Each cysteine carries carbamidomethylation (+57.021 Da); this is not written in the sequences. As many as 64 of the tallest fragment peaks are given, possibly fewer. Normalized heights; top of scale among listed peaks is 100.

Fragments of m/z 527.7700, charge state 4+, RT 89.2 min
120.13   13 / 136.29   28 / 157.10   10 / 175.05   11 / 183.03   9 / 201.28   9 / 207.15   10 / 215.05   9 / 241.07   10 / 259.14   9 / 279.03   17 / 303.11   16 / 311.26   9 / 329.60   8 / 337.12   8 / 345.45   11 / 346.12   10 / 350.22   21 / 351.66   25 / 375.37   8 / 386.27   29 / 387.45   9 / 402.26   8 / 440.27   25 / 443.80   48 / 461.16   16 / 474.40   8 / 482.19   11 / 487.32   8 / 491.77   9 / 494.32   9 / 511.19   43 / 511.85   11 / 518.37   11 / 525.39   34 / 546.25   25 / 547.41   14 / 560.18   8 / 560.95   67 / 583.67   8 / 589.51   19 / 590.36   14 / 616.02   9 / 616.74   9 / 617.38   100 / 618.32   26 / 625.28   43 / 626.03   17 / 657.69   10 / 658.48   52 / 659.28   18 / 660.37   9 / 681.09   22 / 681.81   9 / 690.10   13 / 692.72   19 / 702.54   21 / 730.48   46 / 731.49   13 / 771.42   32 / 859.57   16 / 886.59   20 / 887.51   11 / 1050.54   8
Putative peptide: FRLEAIEEAYDLFAHQR
P(correct): 0.99
Lower-ranked matches: none found
Modified residues: none
Calculated mass: 2107.0487 Da
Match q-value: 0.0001
Residues whose order the peaks leave open: F1-E4
Fragment annotation: 120.13: immonium F | 136.29: immonium Y | 157.10: y1-H2O | 175.05: y1 | 303.11: y2 | 386.27: y6++ | 440.27: y3 | 443.80: y7++ | 494.32: y4-NH3 | 511.19: y4 | 525.39: y8++ | 546.25: b4 | 560.95: y9++ | 617.38: b5 | 618.32: b5 M+1 | 625.28: y10++ | 658.48: y5 | 690.10: y11++ | 730.48: b6 | 731.49: b6 M+1 | 771.42: y6 | 859.57: b7 | 886.59: y7 | 887.51: y7 M+1

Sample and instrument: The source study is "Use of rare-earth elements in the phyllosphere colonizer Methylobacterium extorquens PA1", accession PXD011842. The biological source of the sample is Methylorubrum extorquens PA1. Cleaved with trypsin. Spectra were recorded on Orbitrap Fusion using HCD fragmentation. Fragment tolerance: 0.5 m/z.